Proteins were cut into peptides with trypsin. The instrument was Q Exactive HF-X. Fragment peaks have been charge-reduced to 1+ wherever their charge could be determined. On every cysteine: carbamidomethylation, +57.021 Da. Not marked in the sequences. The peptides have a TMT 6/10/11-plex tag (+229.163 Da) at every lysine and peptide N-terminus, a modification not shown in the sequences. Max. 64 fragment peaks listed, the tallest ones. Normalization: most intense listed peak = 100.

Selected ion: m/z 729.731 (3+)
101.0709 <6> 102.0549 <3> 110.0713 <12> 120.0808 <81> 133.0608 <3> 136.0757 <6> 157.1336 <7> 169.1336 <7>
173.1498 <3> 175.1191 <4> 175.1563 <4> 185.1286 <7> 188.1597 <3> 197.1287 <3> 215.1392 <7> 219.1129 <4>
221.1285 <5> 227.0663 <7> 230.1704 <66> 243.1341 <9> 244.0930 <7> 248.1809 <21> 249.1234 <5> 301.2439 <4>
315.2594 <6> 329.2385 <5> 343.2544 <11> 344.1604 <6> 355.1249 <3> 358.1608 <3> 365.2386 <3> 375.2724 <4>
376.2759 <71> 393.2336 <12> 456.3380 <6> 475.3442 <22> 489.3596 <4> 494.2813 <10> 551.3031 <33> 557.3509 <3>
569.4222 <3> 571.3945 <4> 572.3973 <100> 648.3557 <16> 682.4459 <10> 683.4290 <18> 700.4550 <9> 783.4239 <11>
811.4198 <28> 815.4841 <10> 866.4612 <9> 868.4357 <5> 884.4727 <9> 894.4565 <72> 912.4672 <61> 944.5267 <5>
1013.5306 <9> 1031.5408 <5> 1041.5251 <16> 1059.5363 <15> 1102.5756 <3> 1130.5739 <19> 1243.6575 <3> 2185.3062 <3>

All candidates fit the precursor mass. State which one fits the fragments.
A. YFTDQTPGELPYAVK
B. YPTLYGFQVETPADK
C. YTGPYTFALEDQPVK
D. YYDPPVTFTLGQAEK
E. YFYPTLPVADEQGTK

Answer: C

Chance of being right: 99%
Peak labels: Q immonium at 101.0709; E immonium at 102.0549; F immonium at 120.0808; Y immonium at 136.0757; internal AL-CO at 157.1336; internal PV-CO at 169.1336; internal AL at 185.1286; internal PV at 197.1287; internal LE-CO at 215.1392; internal FA at 219.1129; internal TF-CO at 221.1285; whole tag at 230.1704; internal LE at 243.1341; internal DQ at 244.0930; internal TF at 249.1234; internal LED at 358.1608; a1 at 365.2386; y1 at 376.2759; b1 at 393.2336; y2 at 475.3442; b2 at 494.2813; b3 at 551.3031; y3 at 572.3973; b4 at 648.3557; y4-H2O at 682.4459; y4-NH3 at 683.4290; y4 at 700.4550; a5 at 783.4239; b5 at 811.4198; y5 at 815.4841; a6 at 884.4727; b6-H2O at 894.4565; b6 at 912.4672; y6 at 944.5267; a7 at 1031.5408; b7-H2O at 1041.5251; b7 at 1059.5363; a8 at 1102.5756; b8 at 1130.5739; b9 at 1243.6575